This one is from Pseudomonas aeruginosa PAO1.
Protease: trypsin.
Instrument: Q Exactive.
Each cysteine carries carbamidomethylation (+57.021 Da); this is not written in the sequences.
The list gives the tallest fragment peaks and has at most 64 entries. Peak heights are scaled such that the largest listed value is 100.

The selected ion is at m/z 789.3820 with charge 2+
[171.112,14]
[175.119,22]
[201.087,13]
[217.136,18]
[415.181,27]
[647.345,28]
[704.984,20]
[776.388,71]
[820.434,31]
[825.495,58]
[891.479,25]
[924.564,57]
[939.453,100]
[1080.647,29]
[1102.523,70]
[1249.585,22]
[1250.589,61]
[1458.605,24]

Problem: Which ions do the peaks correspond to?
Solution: 175.12 -> y1, 647.35 -> y6, 776.39 -> y7, 939.45 -> y8, 1102.52 -> y9, 1249.59 -> y10, 171.11 -> b2

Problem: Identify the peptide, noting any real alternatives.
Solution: GIGTFYYETNSVAR, secure, 99%

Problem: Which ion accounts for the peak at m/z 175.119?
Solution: m/z 175.119 is labelled y1, which refers to the last residue (R), charge 1+.